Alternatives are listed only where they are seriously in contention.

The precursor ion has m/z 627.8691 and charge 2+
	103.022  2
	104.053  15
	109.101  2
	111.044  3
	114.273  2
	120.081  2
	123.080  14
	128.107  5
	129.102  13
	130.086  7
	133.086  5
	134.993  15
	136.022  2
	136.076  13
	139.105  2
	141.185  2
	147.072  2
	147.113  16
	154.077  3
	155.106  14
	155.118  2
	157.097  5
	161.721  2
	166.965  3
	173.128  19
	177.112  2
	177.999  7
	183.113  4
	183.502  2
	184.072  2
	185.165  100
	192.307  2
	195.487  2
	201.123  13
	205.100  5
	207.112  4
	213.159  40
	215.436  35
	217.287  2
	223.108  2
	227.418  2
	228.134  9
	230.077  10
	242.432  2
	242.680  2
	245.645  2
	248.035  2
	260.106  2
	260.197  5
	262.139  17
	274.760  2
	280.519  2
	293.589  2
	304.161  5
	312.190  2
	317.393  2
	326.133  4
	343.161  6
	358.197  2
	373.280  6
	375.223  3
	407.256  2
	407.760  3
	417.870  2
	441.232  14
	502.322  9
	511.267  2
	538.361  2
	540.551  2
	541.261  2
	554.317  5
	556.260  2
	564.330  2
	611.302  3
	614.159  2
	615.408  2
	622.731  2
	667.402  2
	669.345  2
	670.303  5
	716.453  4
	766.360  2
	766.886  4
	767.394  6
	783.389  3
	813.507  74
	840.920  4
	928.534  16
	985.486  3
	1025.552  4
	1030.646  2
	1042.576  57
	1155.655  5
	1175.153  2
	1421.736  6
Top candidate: VLNDPTLELLK - 0.99
PTMs: none; Molecular formula: C57H99N13O18; Intensity explained: 56%; From protein: Delta-aminolevulinic acid dehydratase (hemB, P77969); Order taken from the database: none
Interpreted peaks: y_1 = 147.113; y_2 = 260.197; y_3 = 373.280; y_4 = 502.322; y_5 = 615.408; y_6 = 716.453; y_7 = 813.507; y_7++ = 407.256; y_8 = 928.534; y_9 = 1042.576; y_10 = 1155.655; b_2 = 213.159; y_1-H2O = 129.102; y_1-NH3 = 130.086; y_9-NH3 = 1025.552; a_2 = 185.165; int LN = 228.134; int ND = 230.077; int PTL = 312.190; int LND = 343.161; int PTLE = 441.232; int PTLEL = 554.317; int PTLELL = 667.402

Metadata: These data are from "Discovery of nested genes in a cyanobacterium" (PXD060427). Sample source (organism): Synechocystis sp. PCC 6803. The sample: strain: PCC 6803 wild type; material: cells; genotype: wild type carrying rhamnose-inducible FLAG-tagged protein plasmid; medium: CD medium, high-density cultivation; time: 24 h after rhamnose induction; extract: anti-FLAG co-immunoprecipitation eluate. The protease here was trypsin. Instrument: Q Exactive HF. The software merged each recognised isotope cluster into one peak at charge 1.